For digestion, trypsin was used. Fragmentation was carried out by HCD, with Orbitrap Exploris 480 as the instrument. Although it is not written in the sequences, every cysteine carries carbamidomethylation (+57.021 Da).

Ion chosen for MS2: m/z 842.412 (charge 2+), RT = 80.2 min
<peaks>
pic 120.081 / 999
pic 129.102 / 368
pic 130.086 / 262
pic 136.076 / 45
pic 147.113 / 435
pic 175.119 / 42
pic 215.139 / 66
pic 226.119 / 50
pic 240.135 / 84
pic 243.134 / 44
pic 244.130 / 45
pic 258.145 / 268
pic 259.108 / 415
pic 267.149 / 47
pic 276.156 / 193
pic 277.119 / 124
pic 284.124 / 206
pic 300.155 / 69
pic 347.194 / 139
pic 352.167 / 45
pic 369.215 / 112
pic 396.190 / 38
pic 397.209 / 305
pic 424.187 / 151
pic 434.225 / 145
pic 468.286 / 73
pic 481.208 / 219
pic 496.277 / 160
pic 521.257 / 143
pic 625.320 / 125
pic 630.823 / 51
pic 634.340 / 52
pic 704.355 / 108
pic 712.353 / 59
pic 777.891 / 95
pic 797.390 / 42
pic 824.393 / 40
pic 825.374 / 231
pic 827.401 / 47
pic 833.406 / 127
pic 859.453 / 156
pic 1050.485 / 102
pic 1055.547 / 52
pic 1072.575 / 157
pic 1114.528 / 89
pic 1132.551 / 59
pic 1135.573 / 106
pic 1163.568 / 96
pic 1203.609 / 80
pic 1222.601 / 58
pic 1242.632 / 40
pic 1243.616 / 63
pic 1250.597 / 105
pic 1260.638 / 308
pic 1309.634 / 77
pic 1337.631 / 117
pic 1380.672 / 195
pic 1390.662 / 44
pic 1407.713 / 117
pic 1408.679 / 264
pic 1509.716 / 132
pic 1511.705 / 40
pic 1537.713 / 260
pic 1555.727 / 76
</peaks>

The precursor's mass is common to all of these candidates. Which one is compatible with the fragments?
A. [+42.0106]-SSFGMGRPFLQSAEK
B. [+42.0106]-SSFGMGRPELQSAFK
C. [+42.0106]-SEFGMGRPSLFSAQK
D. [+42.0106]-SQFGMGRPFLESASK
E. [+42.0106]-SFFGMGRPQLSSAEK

[+42.0106]-SFFGMGRPQLSSAEK, candidate E. Number of matched b and y ions: 9 for A, 4 for B, 3 for C, 8 for D and 24 for E.

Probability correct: 99%
Assigned peaks:
  147.113 y1
  276.156 y2
  347.194 y3
  434.225 y4
  521.257 y5
  634.340 y6
  859.453 y8
  1072.575 y10
  1203.609 y11
  1260.638 y12
  630.823 y12^2
  1407.713 y13
  704.355 y13^2
  777.891 y14^2
  277.119 b2
  424.187 b3
  481.208 b4
  825.374 b7
  1050.485 b9
  1163.568 b10
  1250.597 b11
  1337.631 b12
  1408.679 b13
  1537.713 b14
  129.102 y1-H2O
  130.086 y1-NH3
  258.145 y2-H2O
  1055.547 y10-NH3
  1242.632 y12-H2O
  1243.616 y12-NH3
  259.108 b2-H2O
  1390.662 b13-H2O
  396.190 a3
  1135.573 a10
  1222.601 a11
  1309.634 a12
  1380.672 a13
  1509.716 a14
  833.406 precursor-H2O^2
  226.119 internal PQ
  352.167 internal FFG
  120.081 immonium F